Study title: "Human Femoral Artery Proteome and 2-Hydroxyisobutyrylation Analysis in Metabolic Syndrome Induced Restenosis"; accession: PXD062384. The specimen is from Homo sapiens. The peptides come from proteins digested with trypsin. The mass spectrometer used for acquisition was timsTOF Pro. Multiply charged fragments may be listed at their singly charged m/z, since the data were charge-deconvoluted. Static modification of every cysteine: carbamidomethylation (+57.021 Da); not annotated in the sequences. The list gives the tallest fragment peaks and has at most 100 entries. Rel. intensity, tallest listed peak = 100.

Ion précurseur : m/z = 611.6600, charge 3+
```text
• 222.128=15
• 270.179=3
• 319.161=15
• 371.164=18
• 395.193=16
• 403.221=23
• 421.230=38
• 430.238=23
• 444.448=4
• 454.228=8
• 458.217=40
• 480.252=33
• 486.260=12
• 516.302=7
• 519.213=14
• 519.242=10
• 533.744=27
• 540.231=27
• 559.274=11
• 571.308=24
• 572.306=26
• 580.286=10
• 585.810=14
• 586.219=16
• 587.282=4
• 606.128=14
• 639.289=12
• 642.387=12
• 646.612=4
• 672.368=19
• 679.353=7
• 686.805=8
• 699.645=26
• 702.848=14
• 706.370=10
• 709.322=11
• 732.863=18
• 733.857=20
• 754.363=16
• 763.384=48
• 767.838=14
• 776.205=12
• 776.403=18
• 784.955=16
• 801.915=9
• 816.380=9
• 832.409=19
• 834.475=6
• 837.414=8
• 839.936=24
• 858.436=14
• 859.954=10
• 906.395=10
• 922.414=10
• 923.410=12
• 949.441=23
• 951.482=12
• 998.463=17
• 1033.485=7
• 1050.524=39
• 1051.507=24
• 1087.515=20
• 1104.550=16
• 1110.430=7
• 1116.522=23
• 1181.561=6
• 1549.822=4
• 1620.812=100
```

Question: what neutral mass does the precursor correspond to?
1831.958 Da [(m/z − 1.00728) × 3].

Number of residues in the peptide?
Its length is 16 residues.

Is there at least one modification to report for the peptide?
Nope.

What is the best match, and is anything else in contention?
VLGVSDVITWNDIHHK [0.99]

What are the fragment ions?
b3 270.179
y3-H2O 403.221
y3 421.230
y4-H2O 516.302
b6 571.308
y12++ 732.863
y6 763.384
y14-H2O++ 801.915
y15-H2O++ 858.436
y8-NH3 1033.485
y8 1050.524
y14 1620.812

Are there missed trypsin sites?
No.

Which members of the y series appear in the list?
y3, y6, y8, y12 and y14.

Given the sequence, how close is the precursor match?
A theoretical m/z of 611.6600 puts the error at 0.0 ppm.

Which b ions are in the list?
b3 and b6.